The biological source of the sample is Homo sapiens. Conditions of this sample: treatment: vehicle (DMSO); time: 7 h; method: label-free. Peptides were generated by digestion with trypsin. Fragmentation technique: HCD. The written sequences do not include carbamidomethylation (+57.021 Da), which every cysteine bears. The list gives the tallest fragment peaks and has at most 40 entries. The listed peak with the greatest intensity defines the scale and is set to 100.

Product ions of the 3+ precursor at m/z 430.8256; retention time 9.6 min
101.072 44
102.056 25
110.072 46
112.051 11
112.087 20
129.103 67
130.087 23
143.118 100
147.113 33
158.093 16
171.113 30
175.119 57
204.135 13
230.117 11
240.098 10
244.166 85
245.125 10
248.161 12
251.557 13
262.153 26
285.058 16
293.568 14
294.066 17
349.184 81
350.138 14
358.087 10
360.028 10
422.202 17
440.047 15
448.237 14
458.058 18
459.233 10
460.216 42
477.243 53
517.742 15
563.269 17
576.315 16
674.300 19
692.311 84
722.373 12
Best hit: QEM[Oxidation]QEVQSSR, carrying an iron(III) ion in place of three protons (+52.911 Da) at an undetermined site
Confidence in the match: 90%
Source protein: Heterogeneous nuclear ribonucleoproteins A2/B1 (HNRNPA2B1, P22626); Residues: 191-200
Annotated peaks: y1 175.119, y2 262.153, y3 349.184, y4 477.243, y5 576.315, b3 458.058, y1-NH3 158.093, y2-NH3 245.125, y4-H2O 459.233, y4-NH3 460.216, y4-H2O(2+) 230.117, b3-H2O 440.047, a1 101.072, imm(E) 102.056, imm(R-NH3) 112.087